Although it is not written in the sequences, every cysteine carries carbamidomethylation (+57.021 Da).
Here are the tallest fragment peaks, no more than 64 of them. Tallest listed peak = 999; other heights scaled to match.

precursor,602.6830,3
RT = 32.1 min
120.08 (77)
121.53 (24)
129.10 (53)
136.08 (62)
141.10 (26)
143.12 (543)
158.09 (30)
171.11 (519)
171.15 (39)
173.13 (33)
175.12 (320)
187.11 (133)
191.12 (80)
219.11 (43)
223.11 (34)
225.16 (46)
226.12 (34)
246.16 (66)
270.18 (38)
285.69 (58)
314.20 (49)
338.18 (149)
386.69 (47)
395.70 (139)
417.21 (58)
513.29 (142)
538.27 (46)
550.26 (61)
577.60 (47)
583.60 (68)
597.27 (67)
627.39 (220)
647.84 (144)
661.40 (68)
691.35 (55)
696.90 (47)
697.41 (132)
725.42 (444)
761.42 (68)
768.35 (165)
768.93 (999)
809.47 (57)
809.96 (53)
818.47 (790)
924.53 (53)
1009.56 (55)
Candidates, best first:
1. AVVSGAQRLPAEGPAVKR, near certain
Modifications: none; Molecular formula: C78H136N26O23; Mass error: +0.0 ppm; Intensity explained: 69%; Bond coverage: 9 of 17; Source protein: DNA-binding protein HupB (hupB, P9WMK7); Order taken from the database: A1-V2, Q7-L9, P10-E12, P14-K17
Labelled peaks:
143.12,a2
158.09,y1-NH3
171.11,b2
175.12,y1
187.11,int(VS)
226.12,int(GPA)
270.18,b3
285.69,y5++
314.20,y6++
627.39,y6
661.40,y12++
696.90,y13++
725.42,y14++
768.93,y15++
809.47,y8-H2O
809.96,y16-NH3++
818.47,y16++
924.53,y9

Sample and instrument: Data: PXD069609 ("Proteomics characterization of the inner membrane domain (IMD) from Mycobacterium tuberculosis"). Sample: Mycobacterium tuberculosis TBR27. Sample details: material: inner membrane domain fraction; medium: Middlebrook 7H9 with OADC. For digestion, trypsin was used. MS instrument: Q Exactive.